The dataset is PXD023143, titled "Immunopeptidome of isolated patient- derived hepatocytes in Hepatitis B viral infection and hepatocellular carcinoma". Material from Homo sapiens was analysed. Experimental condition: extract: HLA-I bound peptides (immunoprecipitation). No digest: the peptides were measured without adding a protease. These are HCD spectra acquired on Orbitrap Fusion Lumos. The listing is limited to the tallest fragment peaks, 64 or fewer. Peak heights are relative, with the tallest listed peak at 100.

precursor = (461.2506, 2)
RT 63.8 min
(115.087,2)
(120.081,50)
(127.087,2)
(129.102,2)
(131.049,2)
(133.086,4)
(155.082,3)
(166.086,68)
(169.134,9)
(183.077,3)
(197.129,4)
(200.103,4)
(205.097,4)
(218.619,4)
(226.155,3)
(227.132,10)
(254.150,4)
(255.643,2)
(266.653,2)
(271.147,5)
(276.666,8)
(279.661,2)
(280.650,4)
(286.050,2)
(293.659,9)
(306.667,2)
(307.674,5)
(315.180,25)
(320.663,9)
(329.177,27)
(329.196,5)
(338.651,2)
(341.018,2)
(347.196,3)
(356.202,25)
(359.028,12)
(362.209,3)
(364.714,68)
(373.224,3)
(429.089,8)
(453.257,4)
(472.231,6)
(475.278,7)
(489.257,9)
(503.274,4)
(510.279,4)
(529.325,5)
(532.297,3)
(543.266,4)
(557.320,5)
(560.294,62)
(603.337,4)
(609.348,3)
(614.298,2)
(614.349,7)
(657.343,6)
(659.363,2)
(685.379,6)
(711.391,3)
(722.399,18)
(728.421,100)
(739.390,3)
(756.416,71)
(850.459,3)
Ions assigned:
mz,ion
166.086,y1 +F
362.209,y3 +PV
722.399,y6 +RFG
850.459,y7 +Q
200.103,b2 +AQ
356.202,b3 +R
503.274,b4 +F
560.294,b5 +G
280.650,b5++
657.343,b6 +P
329.177,b6++
756.416,b7 +V
183.077,b2-NH3
543.266,b5-NH3
320.663,b6-NH3++
739.390,b7-NH3
475.278,a4
532.297,a5
728.421,a7
127.087,GP-CO internal
155.082,GP internal
169.134,PV-CO internal
197.129,PV internal
205.097,FG internal
254.150,GPV internal
489.257,QRFG internal
120.081,Imm-F
Candidate: AQRFGPVF
Estimated confidence: secure
Mods: none
Mass error: -0.2 ppm
Matched intensity: 68%
Backbone bonds with an ion: 7 of 7
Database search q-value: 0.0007
Precursor neutral mass: 920.487 Da
Order taken from the database: none